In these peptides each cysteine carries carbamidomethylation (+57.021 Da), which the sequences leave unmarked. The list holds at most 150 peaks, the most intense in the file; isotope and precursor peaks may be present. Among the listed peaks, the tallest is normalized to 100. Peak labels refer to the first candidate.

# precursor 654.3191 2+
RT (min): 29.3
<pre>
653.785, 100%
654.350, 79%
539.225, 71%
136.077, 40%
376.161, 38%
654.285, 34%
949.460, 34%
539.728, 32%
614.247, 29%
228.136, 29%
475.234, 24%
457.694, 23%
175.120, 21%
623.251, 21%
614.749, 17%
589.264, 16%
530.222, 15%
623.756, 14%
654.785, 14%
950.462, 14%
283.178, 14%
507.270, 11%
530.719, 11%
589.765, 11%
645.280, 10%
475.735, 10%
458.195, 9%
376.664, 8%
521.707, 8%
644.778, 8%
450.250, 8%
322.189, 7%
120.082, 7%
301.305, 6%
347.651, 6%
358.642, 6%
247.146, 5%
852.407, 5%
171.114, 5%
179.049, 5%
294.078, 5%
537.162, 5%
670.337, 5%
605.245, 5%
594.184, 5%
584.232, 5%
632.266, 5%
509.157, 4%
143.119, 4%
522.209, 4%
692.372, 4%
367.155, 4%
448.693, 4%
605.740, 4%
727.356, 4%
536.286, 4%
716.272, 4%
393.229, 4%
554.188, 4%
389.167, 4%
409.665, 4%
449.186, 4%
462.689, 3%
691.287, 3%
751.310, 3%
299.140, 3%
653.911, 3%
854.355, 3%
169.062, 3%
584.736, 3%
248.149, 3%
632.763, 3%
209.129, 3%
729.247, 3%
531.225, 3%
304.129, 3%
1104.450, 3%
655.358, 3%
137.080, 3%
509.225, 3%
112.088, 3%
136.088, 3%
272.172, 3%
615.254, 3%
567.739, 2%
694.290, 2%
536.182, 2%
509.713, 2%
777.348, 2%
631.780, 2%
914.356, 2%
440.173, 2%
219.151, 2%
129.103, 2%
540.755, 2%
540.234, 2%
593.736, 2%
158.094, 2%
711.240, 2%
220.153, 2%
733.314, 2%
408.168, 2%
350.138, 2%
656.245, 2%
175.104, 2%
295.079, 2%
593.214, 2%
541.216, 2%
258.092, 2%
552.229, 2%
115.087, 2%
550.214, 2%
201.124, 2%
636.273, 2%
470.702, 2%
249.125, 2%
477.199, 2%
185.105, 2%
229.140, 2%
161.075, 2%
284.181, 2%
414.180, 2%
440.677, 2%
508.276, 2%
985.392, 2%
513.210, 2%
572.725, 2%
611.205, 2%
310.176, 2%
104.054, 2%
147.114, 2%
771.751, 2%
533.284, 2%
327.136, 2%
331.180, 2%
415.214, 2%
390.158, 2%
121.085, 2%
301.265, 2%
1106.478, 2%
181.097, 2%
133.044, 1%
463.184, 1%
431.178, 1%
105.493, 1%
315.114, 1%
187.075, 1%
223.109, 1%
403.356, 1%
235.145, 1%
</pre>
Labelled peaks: 104.05 = Imm-M | 112.09 = Imm-R-NH3 | 133.04 = Imm-C(cam) | 136.08 = Imm-Y | 137.08 = Imm-Y+i | 143.12 = a2 | 158.09 = y1-NH3 | 171.11 = b2 | 175.12 = y1 | 228.14 = b3 | 229.14 = b3+i | 272.17 = y2 | 315.11 = internal PCG | 414.18 = internal PCGV | 475.23 = y8²⁺ | 475.74 = y8²⁺+i | 536.29 = y4 | 540.76 = y9²⁺ | 692.37 = y6 | 852.41 = y7 | 949.46 = y8 | 950.46 = y8+i
Interpretation: GLGMPCGVYTPR (99%)
Modified residues: only the fixed ones; Molecular formula: C56H90N16O16S2; Explained intensity: 19%; Backbone bonds with an ion: 8 of 11; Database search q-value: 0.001; Taxon: Homo sapiens; Specificity: one end was not made by the enzyme

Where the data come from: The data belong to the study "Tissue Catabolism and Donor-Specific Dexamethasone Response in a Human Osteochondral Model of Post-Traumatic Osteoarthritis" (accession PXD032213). This one is from Homo sapiens. Sample details: material: explant culture medium; clinical group: normal (Collins grade 0-1); treatment: mechanical injury + TNF-alpha/IL-6/sIL-6R; dose: 60% strain impact; 25 ng/mL TNF-alpha + 50 ng/mL IL-6 + 250 ng/mL sIL-6R; time: pooled medium days 3-21; medium: low-glucose phenol red-free DMEM. Proteolysis: trypsin. The mass spectrometer used was Q Exactive HF-X, with HCD as the fragmentation method.